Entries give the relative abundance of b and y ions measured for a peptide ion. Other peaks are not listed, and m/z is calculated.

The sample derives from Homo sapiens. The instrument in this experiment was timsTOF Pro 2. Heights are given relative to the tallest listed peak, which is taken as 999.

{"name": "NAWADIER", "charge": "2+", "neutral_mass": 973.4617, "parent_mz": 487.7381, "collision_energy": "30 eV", "ions": [[304.162,129,"y2"],[372.167,137,"b3"],[417.246,282,"y3"],[532.273,287,"y4"],[603.310,999,"y5"],[789.389,81,"y6"],[860.426,27,"y7"]]}

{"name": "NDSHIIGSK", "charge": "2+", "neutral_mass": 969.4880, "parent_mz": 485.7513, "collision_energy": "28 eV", "ions": [[234.145,617,"y2"],[291.166,999,"y3"],[404.250,851,"y4"],[454.168,777,"b4"],[517.334,579,"y5"],[567.252,703,"b5"],[654.393,728,"y6"],[680.336,284,"b6"],[737.358,185,"b7"],[741.425,148,"y7"],[824.390,530,"b8"],[856.452,123,"y8"]]}

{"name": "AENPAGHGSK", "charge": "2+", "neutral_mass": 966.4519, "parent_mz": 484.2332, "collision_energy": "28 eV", "ions": [[291.166,611,"y3"],[315.130,139,"b3"],[485.247,999,"y5"],[556.284,555,"y6"],[653.337,902,"y7"],[767.379,319,"y8"],[821.354,319,"b9"],[896.422,333,"y9"]]}

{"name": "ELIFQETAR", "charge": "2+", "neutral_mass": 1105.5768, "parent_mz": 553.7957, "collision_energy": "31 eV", "ions": [[243.134,74,"b2"],[246.156,229,"y2"],[347.204,282,"y3"],[356.218,298,"b3"],[476.246,712,"y4"],[604.305,675,"y5"],[751.373,999,"y6"],[864.457,691,"y7"],[977.541,58,"y8"]]}

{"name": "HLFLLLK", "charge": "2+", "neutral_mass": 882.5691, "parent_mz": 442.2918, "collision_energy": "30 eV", "ions": [[251.150,500,"b2"],[260.197,80,"y2"],[398.219,859,"b3"],[511.303,999,"b4"],[624.387,280,"b5"],[633.433,393,"y5"],[737.471,153,"b6"],[746.517,200,"y6"]]}

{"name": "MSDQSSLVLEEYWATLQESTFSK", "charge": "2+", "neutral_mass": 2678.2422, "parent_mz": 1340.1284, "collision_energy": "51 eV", "ions": [[381.213,999,"y3"],[462.165,541,"b4"],[482.261,541,"y4"],[549.197,444,"b5"],[569.293,569,"y5"],[636.229,361,"b6"],[698.336,791,"y6"],[749.313,347,"b7"],[826.394,555,"y7"],[848.382,902,"b8"],[939.478,763,"y8"],[961.466,611,"b9"],[1040.526,153,"y9"],[1090.509,444,"b10"],[1111.563,721,"y10"],[1460.706,291,"y12"]]}

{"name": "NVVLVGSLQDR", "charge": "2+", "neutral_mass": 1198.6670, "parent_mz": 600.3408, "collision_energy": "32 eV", "ions": [[313.187,999,"b3"],[418.204,162,"y3"],[426.271,720,"b4"],[618.321,367,"y5"],[675.342,558,"y6"],[774.410,338,"y7"],[887.495,323,"y8"],[986.563,206,"y9"]]}